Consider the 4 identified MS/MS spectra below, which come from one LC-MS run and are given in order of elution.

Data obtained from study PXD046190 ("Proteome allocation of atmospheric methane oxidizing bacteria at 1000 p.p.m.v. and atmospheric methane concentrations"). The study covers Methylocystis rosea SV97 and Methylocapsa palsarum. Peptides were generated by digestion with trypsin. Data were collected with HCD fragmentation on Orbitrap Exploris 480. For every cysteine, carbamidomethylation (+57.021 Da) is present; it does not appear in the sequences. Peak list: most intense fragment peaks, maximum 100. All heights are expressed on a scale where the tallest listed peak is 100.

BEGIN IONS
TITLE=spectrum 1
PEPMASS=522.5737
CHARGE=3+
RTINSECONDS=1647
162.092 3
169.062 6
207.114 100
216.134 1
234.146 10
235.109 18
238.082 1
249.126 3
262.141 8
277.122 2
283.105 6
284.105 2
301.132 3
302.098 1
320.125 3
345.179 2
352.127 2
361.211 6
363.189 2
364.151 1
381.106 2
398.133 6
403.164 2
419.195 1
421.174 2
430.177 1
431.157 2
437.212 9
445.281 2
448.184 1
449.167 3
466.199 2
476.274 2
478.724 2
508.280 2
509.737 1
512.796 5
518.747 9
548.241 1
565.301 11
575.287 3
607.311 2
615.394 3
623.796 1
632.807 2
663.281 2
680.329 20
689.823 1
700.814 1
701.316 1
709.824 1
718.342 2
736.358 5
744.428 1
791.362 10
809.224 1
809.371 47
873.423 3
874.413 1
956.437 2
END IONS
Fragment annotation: 234.15 is y2; 363.19 is y3; 476.27 is y4; 607.31 is y5; 736.36 is y6; 873.42 is y7; 437.21 is y7++; 518.75 is y8++; 575.29 is y9++; 632.81 is y10++; 689.82 is y11++; 216.13 is y2-H2O; 345.18 is y3-H2O; 509.74 is y8-H2O++; 623.80 is y10-H2O++; 709.82 is y12-NH3++; 169.06 is b2-H2O; 283.11 is b3-H2O; 398.13 is b4-H2O; 430.18 is int YHE
Sequence: EGNDLYHEMIESK isolated at M+1, very high
Calculated monoisotopic mass: 1563.6875 Da

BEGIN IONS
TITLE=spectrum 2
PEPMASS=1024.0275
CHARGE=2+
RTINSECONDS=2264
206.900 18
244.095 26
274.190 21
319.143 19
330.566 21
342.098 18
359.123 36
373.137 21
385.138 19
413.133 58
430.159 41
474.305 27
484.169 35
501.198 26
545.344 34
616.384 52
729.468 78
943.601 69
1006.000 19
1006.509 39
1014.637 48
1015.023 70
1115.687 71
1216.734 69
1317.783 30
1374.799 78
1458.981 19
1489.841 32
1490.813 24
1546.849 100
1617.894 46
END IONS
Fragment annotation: 274.19 is y2; 474.31 is y4; 545.34 is y5; 616.38 is y6; 729.47 is y7; 943.60 is y9; 1014.64 is y10; 1115.69 is y11; 1216.73 is y12; 1317.78 is y13; 1374.80 is y14; 1489.84 is y15; 1546.85 is y16; 1617.89 is y17; 244.10 is b2; 359.12 is b3; 430.16 is b4; 501.20 is b5; 342.10 is b3-NH3; 413.13 is b4-NH3; 484.17 is b5-NH3; 1015.02 is p-H2O++; 373.14 is int N[+0.9840]DAA
Sequence: QN[+0.9840]DAAGDGTTTATILAASIVR, very high
Calculated monoisotopic mass: 2046.0229 Da

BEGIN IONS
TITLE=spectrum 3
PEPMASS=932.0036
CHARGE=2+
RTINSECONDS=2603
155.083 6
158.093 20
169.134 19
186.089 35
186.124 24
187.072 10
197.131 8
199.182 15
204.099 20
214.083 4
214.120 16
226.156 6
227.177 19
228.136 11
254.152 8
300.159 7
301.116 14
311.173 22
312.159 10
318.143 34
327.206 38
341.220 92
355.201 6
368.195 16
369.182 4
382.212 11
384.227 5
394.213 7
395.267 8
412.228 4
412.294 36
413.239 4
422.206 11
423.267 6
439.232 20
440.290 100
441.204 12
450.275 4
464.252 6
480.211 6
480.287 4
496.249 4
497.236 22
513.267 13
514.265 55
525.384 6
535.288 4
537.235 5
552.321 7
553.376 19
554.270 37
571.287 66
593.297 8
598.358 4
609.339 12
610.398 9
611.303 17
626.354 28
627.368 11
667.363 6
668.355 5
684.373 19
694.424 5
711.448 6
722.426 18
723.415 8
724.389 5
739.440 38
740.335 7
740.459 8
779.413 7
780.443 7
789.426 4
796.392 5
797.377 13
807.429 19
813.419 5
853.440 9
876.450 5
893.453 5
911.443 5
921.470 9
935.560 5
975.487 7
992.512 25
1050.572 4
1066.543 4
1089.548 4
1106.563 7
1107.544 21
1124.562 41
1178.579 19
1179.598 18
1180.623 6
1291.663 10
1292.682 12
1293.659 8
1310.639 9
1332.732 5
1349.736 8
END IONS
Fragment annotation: 204.10 is y2; 318.14 is y3; 514.27 is y5; 571.29 is y6; 684.37 is y7; 813.42 is y8; 1124.56 is y11; 1310.64 is y13; 227.18 is b2; 341.22 is b3; 440.29 is b4; 553.38 is b5; 610.40 is b6; 739.44 is b7; 935.56 is b9; 1349.74 is b13; 186.09 is y2-H2O; 187.07 is y2-NH3; 301.12 is y3-NH3; 497.24 is y5-NH3; 796.39 is y8-NH3; 1106.56 is y11-H2O; 1107.54 is y11-NH3; 423.27 is b4-NH3; 199.18 is a2; 412.29 is a4; 711.45 is a7; 155.08 is int GP; 169.13 is int PV-CO; 186.12 is int NV-CO; 197.13 is int PV; 214.12 is int NV; 228.14 is int IN; 254.15 is int GPV; 300.16 is int IGE; 311.17 is int PVN; 312.16 is int PVD; 327.21 is int INV; 368.20 is int GPVN; 382.21 is int PVNA; 384.23 is int NVIG; 441.20 is int EPVD; 611.30 is int PVDELG
Sequence: IINVIGEPVDELGPVNAN, very high
Calculated monoisotopic mass: 1861.9785 Da | Specificity: one end was not made by the enzyme

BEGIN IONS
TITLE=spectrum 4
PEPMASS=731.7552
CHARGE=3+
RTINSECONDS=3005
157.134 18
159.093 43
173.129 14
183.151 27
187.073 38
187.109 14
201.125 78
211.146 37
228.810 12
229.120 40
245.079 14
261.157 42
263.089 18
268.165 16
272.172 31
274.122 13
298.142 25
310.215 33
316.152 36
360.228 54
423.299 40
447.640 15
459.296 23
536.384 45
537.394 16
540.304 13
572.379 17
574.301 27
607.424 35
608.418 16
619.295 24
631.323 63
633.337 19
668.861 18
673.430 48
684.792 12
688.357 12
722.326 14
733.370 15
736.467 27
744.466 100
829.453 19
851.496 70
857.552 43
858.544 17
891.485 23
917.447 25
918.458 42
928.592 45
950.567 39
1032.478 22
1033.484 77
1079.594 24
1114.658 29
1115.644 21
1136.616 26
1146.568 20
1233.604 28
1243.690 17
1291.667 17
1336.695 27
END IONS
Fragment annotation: 261.16 is y2; 360.23 is y3; 459.30 is y4; 572.38 is y5; 673.43 is y6; 744.47 is y7; 857.55 is y8; 928.59 is y9; 1114.66 is y11; 1243.69 is y12; 829.45 is y16++; 211.15 is b2; 310.22 is b3; 423.30 is b4; 536.38 is b5; 607.42 is b6; 736.47 is b7; 851.50 is b8; 950.57 is b9; 1079.59 is b10; 1136.62 is b11; 1336.70 is b13; 183.15 is a2; 187.07 is int EG; 201.13 is int VE-CO; 229.12 is int VE; 245.08 is int ED
Sequence: PLVIIAEDVEGEALATLVVNK, very high
Calculated monoisotopic mass: 2192.2304 Da